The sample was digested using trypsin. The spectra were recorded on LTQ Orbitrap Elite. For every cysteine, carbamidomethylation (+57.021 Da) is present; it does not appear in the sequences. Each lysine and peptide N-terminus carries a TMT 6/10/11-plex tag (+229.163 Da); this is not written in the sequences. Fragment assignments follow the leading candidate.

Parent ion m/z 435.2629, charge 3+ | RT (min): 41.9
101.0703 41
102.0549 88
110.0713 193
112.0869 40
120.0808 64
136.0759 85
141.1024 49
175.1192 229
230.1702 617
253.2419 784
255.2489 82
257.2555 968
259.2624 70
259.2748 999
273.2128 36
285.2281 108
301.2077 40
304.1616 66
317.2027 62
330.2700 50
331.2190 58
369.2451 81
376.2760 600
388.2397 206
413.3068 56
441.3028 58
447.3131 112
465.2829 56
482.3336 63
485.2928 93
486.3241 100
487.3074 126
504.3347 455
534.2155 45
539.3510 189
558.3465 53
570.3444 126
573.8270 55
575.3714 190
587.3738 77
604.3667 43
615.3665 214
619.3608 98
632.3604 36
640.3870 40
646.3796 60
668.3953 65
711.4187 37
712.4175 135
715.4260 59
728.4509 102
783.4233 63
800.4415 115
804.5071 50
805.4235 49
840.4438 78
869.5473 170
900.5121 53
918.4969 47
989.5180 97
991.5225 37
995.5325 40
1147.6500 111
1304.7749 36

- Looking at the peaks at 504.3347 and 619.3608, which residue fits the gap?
  The residue matching the gap of 115.0261 is aspartate (D), residue mass 115.0269.

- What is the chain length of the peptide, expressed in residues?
  8 residues.

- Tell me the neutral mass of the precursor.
  Evaluating 3 × (m/z − 1.00728) gives 1302.767 Da.

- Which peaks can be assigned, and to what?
  y1 +K 376.2760; y2 +A 447.3131; y3 +G 504.3347; y4 +D 619.3608; y6 +GE 805.4235; b5 800.4415; y3-H2O 486.3241; y3-NH3 487.3074; b2-NH3 482.3336; b3-NH3 539.3510; b4-NH3 668.3953; b5-NH3 783.4233; b6-NH3 840.4438; imm(E) 102.0549; imm(R-NH3) 112.0869; cleaved tag 230.1702

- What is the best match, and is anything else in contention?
  RLGEDGAK (99%)

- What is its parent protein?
  Dehydrogenase/reductase SDR family member 4 (MGAL_10B089677, A0A8B6C2Q4), residues 44 to 51.